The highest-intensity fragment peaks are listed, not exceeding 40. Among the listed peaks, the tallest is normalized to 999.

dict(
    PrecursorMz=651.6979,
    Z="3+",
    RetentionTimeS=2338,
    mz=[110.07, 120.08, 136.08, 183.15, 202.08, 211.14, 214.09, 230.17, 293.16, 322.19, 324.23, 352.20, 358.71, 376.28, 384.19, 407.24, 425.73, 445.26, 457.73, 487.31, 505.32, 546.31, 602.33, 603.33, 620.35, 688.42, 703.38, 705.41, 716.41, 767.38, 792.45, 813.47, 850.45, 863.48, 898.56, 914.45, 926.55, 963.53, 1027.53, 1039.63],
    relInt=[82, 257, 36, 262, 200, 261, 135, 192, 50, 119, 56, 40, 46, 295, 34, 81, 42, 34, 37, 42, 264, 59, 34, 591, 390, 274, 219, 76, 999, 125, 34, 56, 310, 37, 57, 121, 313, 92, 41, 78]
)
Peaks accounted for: 376.28 -> y1, 505.32 -> y2, 620.35 -> y3, 767.38 -> y4, 384.19 -> y4++, 914.45 -> y5, 457.73 -> y5++, 1027.53 -> y6, 445.26 -> b2, 546.31 -> b3, 603.33 -> b4, 716.41 -> b5, 813.47 -> b6, 926.55 -> b7, 1039.63 -> b8, 487.31 -> y2-H2O, 602.33 -> y3-H2O, 703.38 -> y4-CH4SO, 352.20 -> y4-CH4SO++, 850.45 -> y5-CH4SO, 425.73 -> y5-CH4SO++, 963.53 -> y6-CH4SO, 688.42 -> a5, 898.56 -> a7, 183.15 -> internal IP-CO, 211.14 -> internal IP, 324.23 -> internal IPI, 120.08 -> immonium F, 230.17 -> tag ion
Proposed sequence: (tmt)-TNTGIPIIFM(ox)DEK(tmt) (prob. 99%)
Chemical formula: C82[13C]8H147N17[15N]2O26S | Calculated mass: 1952.0694 Da | Precursor mass error: +1.2 ppm | Explained intensity: 86% | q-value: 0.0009 | Observed mass: 1952.072 Da | Order not fixed by the main ion series: T1-N2

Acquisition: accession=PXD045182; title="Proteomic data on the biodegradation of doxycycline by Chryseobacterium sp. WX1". Biological source: Chryseobacterium sp. P567. Cleavage enzyme: trypsin. Acquisition: HCD on Orbitrap Exploris 480.